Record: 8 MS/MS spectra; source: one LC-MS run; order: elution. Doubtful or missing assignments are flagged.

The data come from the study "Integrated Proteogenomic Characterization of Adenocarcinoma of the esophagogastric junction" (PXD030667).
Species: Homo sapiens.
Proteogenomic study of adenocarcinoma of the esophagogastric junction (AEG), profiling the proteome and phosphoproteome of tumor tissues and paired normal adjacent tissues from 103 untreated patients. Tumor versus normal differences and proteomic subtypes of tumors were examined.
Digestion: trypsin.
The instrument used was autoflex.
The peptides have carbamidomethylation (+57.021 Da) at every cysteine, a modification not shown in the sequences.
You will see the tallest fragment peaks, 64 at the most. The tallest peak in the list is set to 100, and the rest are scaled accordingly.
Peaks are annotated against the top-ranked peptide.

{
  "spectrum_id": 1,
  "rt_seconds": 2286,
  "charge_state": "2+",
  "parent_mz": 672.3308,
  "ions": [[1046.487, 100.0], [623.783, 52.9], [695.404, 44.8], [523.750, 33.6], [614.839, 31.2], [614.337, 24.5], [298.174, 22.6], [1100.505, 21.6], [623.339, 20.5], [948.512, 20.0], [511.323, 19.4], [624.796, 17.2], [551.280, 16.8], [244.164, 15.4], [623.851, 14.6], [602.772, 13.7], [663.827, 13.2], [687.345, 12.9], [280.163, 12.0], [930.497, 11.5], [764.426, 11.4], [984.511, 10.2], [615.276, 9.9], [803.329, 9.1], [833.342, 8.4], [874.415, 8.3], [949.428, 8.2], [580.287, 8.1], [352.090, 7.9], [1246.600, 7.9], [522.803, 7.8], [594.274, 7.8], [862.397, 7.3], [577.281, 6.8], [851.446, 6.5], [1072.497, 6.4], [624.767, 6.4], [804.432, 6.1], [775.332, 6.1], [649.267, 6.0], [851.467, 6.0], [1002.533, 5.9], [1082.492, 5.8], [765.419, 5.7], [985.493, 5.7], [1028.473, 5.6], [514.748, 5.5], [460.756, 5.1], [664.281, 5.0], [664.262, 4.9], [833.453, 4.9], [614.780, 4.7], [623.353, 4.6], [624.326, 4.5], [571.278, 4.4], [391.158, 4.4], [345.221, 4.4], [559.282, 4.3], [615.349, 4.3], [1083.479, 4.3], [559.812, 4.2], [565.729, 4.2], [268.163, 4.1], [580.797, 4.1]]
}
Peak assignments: y2 at 244.164 | y5 at 511.323 | y7 at 695.404 | y8 at 862.397 | y9 at 949.428 | y10 at 1046.487 | y10++ at 523.750 | y11++ at 580.287 | y12 at 1246.600 | b3 at 298.174 | b6 at 649.267 | b8 at 833.342 | b11 at 1100.505 | y8-H3PO4 at 764.426 | y9-H3PO4 at 851.467 | y10-H3PO4 at 948.512 | y10-H2O at 1028.473 | y10-H2O++ at 514.748 | y11-H2O++ at 571.278 | b3-H2O at 280.163 | b6-H3PO4 at 551.280 | b11-H3PO4 at 1002.533 | b11-H2O at 1082.492 | a11 at 1072.497 | p-H3PO4++ at 623.339 | p-NH3++ at 663.827 | int. PGL at 268.163 | int. PSS(ph) at 352.090
Assignment: PSLPSS(ph)PSPGLPK - very likely, 95%
Matched intensity: 57%
Protein match: Transforming growth factor beta-1-induced transcript 1 protein (TGFB1I1, O43294)
Neutral mass: 1342.647 Da
Residues whose order the peaks leave open: P7-S8, P9-L11, P12-K13

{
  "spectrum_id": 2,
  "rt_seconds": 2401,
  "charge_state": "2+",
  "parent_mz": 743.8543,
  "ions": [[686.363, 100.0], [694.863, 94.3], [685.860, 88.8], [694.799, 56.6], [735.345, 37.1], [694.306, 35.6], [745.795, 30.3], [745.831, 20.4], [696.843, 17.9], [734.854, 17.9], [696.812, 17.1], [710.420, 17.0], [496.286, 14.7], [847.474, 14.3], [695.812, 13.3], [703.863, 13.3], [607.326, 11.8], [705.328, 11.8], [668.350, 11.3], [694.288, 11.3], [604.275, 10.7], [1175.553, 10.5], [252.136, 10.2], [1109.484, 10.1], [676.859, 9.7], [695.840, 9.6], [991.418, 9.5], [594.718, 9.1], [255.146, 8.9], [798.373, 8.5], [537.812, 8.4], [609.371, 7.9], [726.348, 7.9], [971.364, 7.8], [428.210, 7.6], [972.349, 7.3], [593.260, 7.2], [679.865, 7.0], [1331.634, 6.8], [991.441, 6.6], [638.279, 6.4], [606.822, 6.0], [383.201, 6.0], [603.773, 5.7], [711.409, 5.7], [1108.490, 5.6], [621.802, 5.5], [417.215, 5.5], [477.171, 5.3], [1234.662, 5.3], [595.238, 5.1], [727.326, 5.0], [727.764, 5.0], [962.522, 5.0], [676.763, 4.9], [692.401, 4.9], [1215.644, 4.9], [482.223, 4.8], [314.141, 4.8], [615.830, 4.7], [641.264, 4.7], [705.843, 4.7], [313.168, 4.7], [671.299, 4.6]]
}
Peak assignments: y2 at 255.146 | y4 at 383.201 | y5 at 496.286 | y6 at 609.371 | y7 at 710.420 | y8 at 847.474 | y10++ at 537.812 | b9 at 991.418 | b11 at 1175.553 | b13 at 1331.634 | y7-H2O at 692.401 | y12-H3PO4++ at 615.830 | b5-H3PO4 at 428.210 | p-H3PO4++ at 694.863 | p-H2O++ at 734.854 | p-NH3++ at 735.345
Assignment: SASS(ph)LNHTILAGVH - likely, 65% or SAS(ph)SLNHTILAGVH - long shot, 25% or S(ph)ASSLNHTILAGVH - long shot, 5%
The site of the modification is ambiguous.
Protein match: Lysophosphatidic acid receptor 1 (LPAR1, Q92633)
Neutral mass: 1485.694 Da

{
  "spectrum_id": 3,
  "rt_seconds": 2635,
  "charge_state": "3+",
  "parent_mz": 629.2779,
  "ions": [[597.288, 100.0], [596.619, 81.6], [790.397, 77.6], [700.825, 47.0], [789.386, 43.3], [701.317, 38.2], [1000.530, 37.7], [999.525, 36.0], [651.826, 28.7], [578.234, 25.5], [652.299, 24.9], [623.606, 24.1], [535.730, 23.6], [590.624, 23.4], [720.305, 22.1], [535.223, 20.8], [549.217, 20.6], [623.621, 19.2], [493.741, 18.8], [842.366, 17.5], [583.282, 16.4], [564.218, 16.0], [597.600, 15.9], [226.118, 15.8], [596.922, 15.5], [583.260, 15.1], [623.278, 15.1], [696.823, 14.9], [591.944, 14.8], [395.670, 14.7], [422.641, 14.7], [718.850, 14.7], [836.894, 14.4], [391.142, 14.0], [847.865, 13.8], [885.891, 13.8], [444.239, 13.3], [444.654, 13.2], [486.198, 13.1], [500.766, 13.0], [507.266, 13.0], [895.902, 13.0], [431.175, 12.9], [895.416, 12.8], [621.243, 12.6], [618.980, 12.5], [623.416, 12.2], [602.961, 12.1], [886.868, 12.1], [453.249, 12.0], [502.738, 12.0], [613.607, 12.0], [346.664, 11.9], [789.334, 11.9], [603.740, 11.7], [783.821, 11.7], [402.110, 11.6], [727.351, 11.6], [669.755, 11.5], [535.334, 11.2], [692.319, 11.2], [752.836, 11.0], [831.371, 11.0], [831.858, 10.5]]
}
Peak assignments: y7 at 789.386 | y9 at 999.525 | y11++ at 652.299 | y12++ at 700.825 | b2 at 226.118 | b4 at 486.198 | b5 at 583.260 | b6 at 720.305 | b9++ at 549.217 | b11++ at 621.243 | y12-H3PO4++ at 651.826 | y12-NH3++ at 692.319 | y15-H2O++ at 885.891 | b7-H3PO4 at 789.334 | b15-NH3++ at 847.865 | p-H3PO4+++ at 596.619 | p-H2O+++ at 623.278 | p-NH3+++ at 623.606 | y9 M+1 at 1000.530
Assignment: PQEMPHS(ph)PLGSMPEIR - toss-up, 55%
Neutral mass: 1884.812 Da

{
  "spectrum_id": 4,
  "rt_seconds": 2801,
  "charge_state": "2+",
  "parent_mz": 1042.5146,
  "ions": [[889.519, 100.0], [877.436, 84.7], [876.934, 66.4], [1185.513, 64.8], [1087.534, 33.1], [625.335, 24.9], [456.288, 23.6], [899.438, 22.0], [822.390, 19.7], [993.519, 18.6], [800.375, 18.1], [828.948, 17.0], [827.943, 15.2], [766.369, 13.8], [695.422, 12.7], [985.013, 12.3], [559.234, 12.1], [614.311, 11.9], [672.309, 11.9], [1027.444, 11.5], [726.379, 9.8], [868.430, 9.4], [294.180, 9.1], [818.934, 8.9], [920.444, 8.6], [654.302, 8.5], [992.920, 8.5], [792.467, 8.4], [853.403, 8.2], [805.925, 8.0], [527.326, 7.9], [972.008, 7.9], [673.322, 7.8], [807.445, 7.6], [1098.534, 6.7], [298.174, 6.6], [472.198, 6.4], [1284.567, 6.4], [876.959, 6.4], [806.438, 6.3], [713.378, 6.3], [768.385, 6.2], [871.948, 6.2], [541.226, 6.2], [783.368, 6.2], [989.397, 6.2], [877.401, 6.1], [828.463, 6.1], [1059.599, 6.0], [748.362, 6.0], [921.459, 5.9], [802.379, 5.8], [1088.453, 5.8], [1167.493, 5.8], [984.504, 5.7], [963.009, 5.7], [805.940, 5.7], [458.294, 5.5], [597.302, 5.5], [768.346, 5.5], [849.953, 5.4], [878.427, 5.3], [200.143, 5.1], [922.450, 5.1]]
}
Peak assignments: y4 at 456.288 | y5 at 527.326 | y7 at 695.422 | y8 at 792.467 | y9 at 889.519 | y17++ at 876.934 | y18++ at 920.444 | b6 at 625.335 | b7 at 726.379 | y11-H3PO4 at 1059.599 | y17-H3PO4++ at 827.943 | y17-NH3++ at 868.430 | p-H3PO4++ at 993.519 | int. PPV at 294.180 | int. PVT at 298.174 | y17++ M+1 at 877.436
Assignment: PFSPPVTSNTS(ph)PPPAAPLAR - likely, 80% or PFSPPVTS(ph)NTSPPPAAPLAR - long shot, 10% or PFSPPVTSNT(ph)SPPPAAPLAR - long shot, 5%
The site of the modification is ambiguous.
Protein match: F-BAR domain only protein 2 (FCHO2, Q0JRZ9)
Neutral mass: 2083.015 Da

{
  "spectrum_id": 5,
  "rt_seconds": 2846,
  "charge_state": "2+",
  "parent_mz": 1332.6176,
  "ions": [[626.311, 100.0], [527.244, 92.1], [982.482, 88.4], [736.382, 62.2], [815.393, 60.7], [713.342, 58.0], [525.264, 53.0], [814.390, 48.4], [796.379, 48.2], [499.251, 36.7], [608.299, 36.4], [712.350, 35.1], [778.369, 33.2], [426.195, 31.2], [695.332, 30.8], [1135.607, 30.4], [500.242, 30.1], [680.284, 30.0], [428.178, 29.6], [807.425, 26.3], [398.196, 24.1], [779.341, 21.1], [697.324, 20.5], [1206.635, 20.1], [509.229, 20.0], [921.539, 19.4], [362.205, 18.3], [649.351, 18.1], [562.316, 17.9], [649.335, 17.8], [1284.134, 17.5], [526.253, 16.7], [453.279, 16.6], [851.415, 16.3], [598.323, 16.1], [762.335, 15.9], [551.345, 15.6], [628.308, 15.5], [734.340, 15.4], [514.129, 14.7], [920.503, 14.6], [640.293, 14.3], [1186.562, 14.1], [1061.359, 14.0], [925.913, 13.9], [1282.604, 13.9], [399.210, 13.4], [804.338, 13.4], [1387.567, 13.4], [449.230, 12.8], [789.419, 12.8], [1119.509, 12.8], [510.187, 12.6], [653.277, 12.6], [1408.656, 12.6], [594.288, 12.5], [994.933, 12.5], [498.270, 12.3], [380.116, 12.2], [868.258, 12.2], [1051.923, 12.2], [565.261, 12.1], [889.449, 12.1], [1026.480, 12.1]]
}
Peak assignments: y3 at 362.205 | y4 at 449.230 | y5 at 562.316 | y6 at 649.351 | y7 at 736.382 | y8 at 807.425 | y9 at 920.503 | y11 at 1135.607 | y12 at 1206.635 | b4 at 428.178 | b5 at 527.244 | b6 at 626.311 | b7 at 713.342 | y8-H2O at 789.419 | b5-H2O at 509.229 | b6-H2O at 608.299 | b7-H2O at 695.332 | b8-H3PO4 at 796.379 | a5 at 499.251 | int. PNN(deam)V at 426.195 | int. PNN(deam)VV at 525.264 | int. PAPSPD at 565.261
Assignment: TPNN(deam)VVST(ph)PAPSPDASQLASSLSSQK - toss-up, 55% or TPN(deam)NVVST(ph)PAPSPDASQLASSLSSQK - long shot, 30%
Protein match: LIM domain only protein 7 (LMO7, Q8WWI1)
Neutral mass: 2663.221 Da

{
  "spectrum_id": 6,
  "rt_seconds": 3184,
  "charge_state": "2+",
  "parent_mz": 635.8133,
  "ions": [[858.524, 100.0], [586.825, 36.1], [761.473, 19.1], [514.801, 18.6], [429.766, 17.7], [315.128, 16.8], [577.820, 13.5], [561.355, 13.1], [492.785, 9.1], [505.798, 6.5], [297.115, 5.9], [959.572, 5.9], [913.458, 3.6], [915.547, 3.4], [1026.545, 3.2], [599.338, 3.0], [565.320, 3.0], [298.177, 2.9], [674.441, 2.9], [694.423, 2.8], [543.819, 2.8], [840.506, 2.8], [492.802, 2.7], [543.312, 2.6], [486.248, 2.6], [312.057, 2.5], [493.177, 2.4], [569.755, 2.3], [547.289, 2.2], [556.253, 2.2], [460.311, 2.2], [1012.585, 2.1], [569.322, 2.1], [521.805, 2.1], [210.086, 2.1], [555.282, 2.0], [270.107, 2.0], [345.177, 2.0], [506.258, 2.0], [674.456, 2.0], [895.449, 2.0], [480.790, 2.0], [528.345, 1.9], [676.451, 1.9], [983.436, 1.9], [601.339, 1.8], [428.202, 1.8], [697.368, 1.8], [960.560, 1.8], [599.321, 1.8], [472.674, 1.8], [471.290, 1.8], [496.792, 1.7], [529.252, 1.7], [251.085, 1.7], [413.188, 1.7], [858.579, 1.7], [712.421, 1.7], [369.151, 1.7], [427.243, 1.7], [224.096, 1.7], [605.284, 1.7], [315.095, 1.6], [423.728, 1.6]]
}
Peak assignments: y4 at 460.311 | y5 at 561.355 | y6 at 674.441 | y7 at 761.473 | y8 at 858.524 | y8++ at 429.766 | y9 at 959.572 | b3 at 312.057 | y8-H2O at 840.506 | y10-H3PO4++ at 514.801 | y11-H3PO4++ at 543.312 | b4-H3PO4 at 315.128 | b10-H3PO4 at 913.458 | b11-H3PO4 at 1026.545 | p-H3PO4++ at 586.825 | int. PSI at 298.177 | int. PSITSL at 599.338 | y11-H3PO4++ M+1 at 543.819
Assignment: SGS(ph)TPSITSLIK - very likely, 95%
Matched intensity: 68%
Protein match: DmX-like protein 1 (DMXL1, Q9Y485)
Neutral mass: 1269.612 Da
Residues whose order the peaks leave open: S1-S3, S9-K12

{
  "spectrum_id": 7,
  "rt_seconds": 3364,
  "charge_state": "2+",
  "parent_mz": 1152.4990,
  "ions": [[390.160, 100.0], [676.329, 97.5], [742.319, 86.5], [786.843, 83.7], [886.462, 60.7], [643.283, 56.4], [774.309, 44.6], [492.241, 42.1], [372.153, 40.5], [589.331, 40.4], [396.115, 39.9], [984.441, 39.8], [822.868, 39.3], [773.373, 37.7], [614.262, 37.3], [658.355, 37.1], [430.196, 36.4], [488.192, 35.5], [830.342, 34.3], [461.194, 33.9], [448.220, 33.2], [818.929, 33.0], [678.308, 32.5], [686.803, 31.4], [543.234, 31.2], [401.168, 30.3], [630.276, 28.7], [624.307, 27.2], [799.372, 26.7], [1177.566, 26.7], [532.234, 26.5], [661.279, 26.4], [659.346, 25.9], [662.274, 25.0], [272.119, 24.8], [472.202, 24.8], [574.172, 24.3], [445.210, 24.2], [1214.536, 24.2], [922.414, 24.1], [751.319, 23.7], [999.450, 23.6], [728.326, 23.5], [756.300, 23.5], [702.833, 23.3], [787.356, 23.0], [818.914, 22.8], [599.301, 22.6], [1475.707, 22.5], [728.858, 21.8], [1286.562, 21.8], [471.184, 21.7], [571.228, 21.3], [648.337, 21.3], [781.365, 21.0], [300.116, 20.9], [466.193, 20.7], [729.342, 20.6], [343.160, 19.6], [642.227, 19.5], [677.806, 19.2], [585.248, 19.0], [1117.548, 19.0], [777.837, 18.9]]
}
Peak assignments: y4 at 390.160 | y5 at 461.194 | y6 at 532.234 | y7 at 661.279 | b3 at 396.115 | b7 at 774.309 | b9 at 984.441 | b11 at 1214.536 | y4-H2O at 372.153 | b5-H3PO4 at 492.241 | b7-H3PO4 at 676.329 | b7-H2O at 756.300 | b8-H3PO4 at 773.373 | b9-H3PO4 at 886.462 | int. AAEA at 343.160 | int. EAAE at 401.168 | int. PPPSPI at 589.331 | int. PITEAS at 599.301
Assignment: LDS(ph)PPPSPITEASEAAEAAEAGN - very likely, 85%
Matched intensity: 36%
Protein match: 182 kDa tankyrase-1-binding protein (TNKS1BP1, Q9C0C2)
Neutral mass: 2302.983 Da
Residues whose order the peaks leave open: L1-S3, P4-S7, P8-I9, T10-E11, A12-A16, E20-N23

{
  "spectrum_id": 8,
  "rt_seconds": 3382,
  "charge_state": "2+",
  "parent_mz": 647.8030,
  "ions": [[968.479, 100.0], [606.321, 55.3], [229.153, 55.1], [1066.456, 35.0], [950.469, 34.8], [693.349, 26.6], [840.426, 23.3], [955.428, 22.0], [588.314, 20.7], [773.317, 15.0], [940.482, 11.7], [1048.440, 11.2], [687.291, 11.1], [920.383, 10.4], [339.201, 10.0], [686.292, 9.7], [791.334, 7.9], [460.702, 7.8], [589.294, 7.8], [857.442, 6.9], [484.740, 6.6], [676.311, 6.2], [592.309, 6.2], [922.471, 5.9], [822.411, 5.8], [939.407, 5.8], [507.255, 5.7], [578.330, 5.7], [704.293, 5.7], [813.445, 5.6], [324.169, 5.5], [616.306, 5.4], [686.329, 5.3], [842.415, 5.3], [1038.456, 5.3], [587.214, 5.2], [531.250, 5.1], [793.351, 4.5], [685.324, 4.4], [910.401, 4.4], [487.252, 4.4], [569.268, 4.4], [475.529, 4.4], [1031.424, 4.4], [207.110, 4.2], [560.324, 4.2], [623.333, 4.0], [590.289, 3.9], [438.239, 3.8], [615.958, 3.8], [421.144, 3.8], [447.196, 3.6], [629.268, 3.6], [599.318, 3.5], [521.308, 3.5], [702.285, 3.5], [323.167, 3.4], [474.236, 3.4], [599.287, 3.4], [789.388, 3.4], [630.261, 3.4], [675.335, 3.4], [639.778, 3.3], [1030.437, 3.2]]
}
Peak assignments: y2 at 229.153 | b4 at 421.144 | b7 at 704.293 | b8 at 791.334 | b10 at 1066.456 | y3-H2O at 339.201 | y4-NH3 at 487.252 | y8-NH3 at 857.442 | b4-H3PO4 at 323.167 | b6-H3PO4 at 507.255 | b6-H2O at 587.214 | b7-H3PO4 at 606.321 | b7-H2O at 686.292 | b8-H3PO4 at 693.349 | b8-H2O at 773.317 | b9-H3PO4 at 840.426 | b9-H2O at 920.383 | b10-H3PO4 at 968.479 | b10-H2O at 1048.440 | a10 at 1038.456
Assignment: GPVS(ph)PSVSFQPL - very likely, 95%
Matched intensity: 59%
Protein match: Mitochondrial antiviral-signaling protein (MAVS, Q7Z434)
Neutral mass: 1293.591 Da
Residues whose order the peaks leave open: G1-S4, P5-V7, F9-Q10, P11-L12